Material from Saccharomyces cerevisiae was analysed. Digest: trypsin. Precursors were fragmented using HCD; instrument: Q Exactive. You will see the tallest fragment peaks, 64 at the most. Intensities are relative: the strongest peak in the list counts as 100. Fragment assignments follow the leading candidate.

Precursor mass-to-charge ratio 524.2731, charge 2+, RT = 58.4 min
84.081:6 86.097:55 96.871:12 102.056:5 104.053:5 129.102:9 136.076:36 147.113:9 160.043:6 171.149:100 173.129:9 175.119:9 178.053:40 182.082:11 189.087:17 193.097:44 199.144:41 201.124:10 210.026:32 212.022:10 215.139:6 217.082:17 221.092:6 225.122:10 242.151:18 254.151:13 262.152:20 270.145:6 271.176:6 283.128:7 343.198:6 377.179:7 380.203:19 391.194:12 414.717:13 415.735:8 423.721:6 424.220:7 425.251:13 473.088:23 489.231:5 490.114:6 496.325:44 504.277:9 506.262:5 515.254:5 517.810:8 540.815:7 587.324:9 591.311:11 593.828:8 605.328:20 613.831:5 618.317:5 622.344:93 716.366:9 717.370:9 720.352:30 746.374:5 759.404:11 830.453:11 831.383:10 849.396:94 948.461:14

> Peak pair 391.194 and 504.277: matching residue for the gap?
For a gap of 113.083, the match is leucine or isoleucine (L/I), with residue mass 113.084.

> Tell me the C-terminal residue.
Arginine, R.

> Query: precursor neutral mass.
In daltons, 1046.532, from (m/z − 1.00728) × 2.

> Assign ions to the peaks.
175.12 y1+; 391.19 y3+; 504.28 y4+; 605.33 y5+; 720.35 y6+; 849.40 y7+; 948.46 y8+; 199.14 b2+; 831.38 y7-H2O+; 171.15 a2+; 86.10 L/I immonium; 102.06 E immonium

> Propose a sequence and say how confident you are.
VVEDTISER
Chance of being right: 99%
Competing matches: none